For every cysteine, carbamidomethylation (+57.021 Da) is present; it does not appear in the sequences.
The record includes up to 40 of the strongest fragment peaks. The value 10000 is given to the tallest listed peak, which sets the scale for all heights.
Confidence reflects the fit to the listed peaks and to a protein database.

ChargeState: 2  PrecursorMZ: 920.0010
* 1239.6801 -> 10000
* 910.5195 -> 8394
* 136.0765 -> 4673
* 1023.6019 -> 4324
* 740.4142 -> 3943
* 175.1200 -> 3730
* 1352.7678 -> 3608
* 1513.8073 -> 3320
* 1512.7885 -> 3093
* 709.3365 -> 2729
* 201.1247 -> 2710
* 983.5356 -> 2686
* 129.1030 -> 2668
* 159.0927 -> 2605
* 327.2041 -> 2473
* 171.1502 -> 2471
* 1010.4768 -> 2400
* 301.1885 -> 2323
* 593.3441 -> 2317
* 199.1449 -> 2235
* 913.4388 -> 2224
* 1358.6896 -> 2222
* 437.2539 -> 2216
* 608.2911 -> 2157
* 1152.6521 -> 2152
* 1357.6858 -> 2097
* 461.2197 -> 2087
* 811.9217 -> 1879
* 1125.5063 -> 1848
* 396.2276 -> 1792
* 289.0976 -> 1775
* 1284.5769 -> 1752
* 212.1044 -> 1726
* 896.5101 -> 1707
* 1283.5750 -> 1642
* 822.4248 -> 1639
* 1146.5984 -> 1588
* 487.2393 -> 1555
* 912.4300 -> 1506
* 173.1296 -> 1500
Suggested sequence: VVQCISELGIFGVYVR
Estimated probability: 99%
Could also be: n/a
PTMs: only the fixed ones
Formula: C84H135N21O23S
From protein: Glutathione synthetase (GSS, P48637)
Observed mass: 1837.987 Da
Order not fixed by the main ion series: G9-I10, G12-V13, Y14-V15
Interpreted peaks: 175.1200 -> y1, 437.2539 -> y3, 593.3441 -> y5, 740.4142 -> y6, 910.5195 -> y8, 1023.6019 -> y9, 1152.6521 -> y10, 1239.6801 -> y11, 1352.7678 -> y12, 1512.7885 -> y13, 199.1449 -> b2, 327.2041 -> b3, 487.2393 -> b4, 811.9217 -> y14-H2O^2, 171.1502 -> a2, 173.1296 -> internal-IS-CO, 201.1247 -> internal-IS, 289.0976 -> internal-QC, 136.0765 -> immonium Y

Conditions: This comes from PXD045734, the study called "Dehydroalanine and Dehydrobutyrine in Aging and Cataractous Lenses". The sample comes from Homo sapiens. Digested with trypsin. MS/MS on Q Exactive, fragmentation by HCD.